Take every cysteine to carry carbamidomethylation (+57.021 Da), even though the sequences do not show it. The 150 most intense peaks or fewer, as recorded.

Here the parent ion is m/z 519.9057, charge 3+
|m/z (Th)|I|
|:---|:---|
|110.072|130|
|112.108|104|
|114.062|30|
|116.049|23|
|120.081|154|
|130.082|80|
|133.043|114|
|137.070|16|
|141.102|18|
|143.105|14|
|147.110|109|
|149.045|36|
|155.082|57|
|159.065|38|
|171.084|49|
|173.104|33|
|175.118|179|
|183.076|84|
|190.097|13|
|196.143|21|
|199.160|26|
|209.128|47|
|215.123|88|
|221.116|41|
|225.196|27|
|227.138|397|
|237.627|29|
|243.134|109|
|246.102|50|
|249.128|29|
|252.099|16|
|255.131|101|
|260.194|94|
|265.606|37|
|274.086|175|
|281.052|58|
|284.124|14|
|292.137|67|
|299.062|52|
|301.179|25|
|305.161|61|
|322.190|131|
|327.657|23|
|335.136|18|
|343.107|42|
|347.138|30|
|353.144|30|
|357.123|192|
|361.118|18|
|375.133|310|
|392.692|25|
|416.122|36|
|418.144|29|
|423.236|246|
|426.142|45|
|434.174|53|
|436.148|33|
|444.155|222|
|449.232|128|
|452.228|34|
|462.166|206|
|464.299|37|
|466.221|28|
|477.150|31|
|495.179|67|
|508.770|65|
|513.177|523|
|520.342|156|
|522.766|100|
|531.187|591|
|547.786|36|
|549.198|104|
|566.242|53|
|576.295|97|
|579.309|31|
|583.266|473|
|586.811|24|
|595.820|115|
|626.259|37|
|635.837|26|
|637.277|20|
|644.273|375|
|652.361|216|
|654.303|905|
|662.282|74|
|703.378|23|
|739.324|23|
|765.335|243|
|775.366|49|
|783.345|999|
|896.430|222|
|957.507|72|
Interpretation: [Delta:H(2)C(2)]-CSTSSLLEACTFR, good
Explained intensity: 61%
Cleavages seen: 11 of 12
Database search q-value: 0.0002
Taxon: Homo sapiens
Stretches of unproven order: C1-S2
Identified fragments: 120.081 immonium F | 133.043 immonium C(cam) | 175.118 y1 | 243.134 int LE | 274.086 b2 | 292.137 y4 2+ | 305.161 y2-NH3 | 322.190 y2 | 327.657 y5 2+ | 343.107 int EAC-H2O | 347.138 a3 | 357.123 b3-H2O | 361.118 int EAC | 375.133 b3 | 423.236 y3 | 434.174 a4 | 444.155 b4-H2O | 462.166 b4 | 531.187 b5-H2O | 549.198 b5 | 566.242 y4-NH3 | 583.266 y4 | 637.277 y5-NH3 | 644.273 b6-H2O | 654.303 y5 | 662.282 b6 | 765.335 y6-H2O | 775.366 b7 | 783.345 y6 | 896.430 y7

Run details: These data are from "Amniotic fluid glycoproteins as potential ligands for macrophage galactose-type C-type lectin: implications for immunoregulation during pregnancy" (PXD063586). organism=Homo sapiens. Recorded for this sample: material: amniotic fluid. The digestion used trypsin. Acquired on Orbitrap Exploris 480.